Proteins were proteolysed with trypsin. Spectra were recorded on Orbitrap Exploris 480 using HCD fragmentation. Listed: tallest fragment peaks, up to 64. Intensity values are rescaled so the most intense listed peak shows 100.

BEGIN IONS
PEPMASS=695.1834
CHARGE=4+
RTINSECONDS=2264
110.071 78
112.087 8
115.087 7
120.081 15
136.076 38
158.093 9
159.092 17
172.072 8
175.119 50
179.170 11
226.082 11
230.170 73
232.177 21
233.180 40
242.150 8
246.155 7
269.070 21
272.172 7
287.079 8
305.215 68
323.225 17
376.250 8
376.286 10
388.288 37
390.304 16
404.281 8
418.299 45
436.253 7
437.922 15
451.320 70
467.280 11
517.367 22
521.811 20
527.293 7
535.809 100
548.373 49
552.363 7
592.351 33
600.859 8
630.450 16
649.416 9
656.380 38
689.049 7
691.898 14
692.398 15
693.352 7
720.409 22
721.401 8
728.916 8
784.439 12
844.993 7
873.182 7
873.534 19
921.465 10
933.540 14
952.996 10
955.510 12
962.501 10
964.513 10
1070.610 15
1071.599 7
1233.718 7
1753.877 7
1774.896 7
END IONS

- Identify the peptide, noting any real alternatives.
  [TMTpro]-LVIQDK[TMTpro]NK[TMTpro]YNTPK[TMTpro]
Estimated probability: 99%
Also possible: n/a

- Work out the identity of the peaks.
  451.32: y1 +K[TMTpro]; 548.37: y2 +P; 649.42: y3 +T; 418.30: b1 +[TMTpro]-L; 517.37: b2 +V; 630.45: b3 +I; 873.53: b5 +QD; 390.30: a1; 136.08: imm Y; 305.22: whole tag

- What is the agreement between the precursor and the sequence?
  The m/z should be 695.1812 in theory, so the error is +3.2 ppm.

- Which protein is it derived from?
  Large ribosomal subunit protein uL18 (RPL5, P46777), residues 36 to 48.